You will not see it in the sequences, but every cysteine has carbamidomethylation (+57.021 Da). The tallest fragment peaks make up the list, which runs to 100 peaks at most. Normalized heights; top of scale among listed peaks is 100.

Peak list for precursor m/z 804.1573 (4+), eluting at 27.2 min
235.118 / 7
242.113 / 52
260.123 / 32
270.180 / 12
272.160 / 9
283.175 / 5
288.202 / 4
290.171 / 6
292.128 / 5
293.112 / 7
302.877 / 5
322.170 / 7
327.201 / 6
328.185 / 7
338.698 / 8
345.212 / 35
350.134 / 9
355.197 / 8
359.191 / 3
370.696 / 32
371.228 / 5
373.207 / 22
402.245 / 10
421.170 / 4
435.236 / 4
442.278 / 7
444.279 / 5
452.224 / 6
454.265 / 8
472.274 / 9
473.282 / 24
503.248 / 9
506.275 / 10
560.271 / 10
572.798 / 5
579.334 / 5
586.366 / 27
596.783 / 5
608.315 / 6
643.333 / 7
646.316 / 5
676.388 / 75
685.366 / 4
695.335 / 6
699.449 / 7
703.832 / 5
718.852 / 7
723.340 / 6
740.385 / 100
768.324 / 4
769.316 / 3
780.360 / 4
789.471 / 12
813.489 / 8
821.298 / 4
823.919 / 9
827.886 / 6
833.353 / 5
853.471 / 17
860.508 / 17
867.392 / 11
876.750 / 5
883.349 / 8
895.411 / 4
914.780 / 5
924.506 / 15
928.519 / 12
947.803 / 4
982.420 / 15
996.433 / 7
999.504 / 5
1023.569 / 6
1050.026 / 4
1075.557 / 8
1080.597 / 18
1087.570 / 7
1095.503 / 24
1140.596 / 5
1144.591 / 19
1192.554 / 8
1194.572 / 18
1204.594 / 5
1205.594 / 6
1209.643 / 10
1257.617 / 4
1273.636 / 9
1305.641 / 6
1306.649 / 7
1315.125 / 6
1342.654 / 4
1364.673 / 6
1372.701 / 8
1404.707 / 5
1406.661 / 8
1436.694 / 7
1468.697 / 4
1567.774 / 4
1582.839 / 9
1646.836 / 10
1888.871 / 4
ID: TTGIVLDSGDGVTHN(deam)VPIYEGYALPHAIM(ox)R (prob. 0.75); else TTGIVLDSGDGVTHNVPIYEGYALPHAIM(ox)R via the M+1 peak (prob. 0.10)
A deamidated peptide is hard to tell from a heavier isotope of the unmodified one.
Measured neutral mass: 3212.600 Da
Fragment matches, taking the likeliest candidate:
235.118 → PH internal
242.113 → b3-H2O
260.123 → b3
270.180 → GIV internal
272.160 → TGI internal
290.171 → y5-CH4SO++
292.128 → GYA internal
293.112 → YE internal
322.170 → y5++
328.185 → VLD internal
338.698 → y6-CH4SO++
345.212 → a4
350.134 → YEG internal
355.197 → b4-H2O
370.696 → y6++
371.228 → TGIV internal
373.207 → b4
421.170 → EGYA internal
435.236 → y3
442.278 → y4-CH4SO
444.279 → a5
454.265 → b5-H2O
472.274 → b5
503.248 → PIYE internal
506.275 → y4
560.271 → PIYEG internal
572.798 → y10++
579.334 → y5-CH4SO
643.333 → y5
676.388 → y6-CH4SO
718.852 → y12++
740.385 → y6
789.471 → y7-CH4SO
823.919 → y14++
853.471 → y7
860.508 → y8-CH4SO
914.780 → y25+++
924.506 → y8
947.803 → y26+++
999.504 → y17++
1023.569 → y9-CH4SO
1050.026 → y18++
1080.597 → y10-CH4SO
1087.570 → y9
1144.591 → y10
1209.643 → y11-CH4SO
1257.617 → y23++
1273.636 → y11
1315.125 → y24++
1372.701 → y12-CH4SO
1436.694 → y12
1468.697 → b15
1567.774 → b16
1582.839 → y14-CH4SO
1646.836 → y14

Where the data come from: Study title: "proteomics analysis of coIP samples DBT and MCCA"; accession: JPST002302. Source species: Mus musculus. Proteolysis: trypsin. MS instrument: Q Exactive | fragmentation: HCD.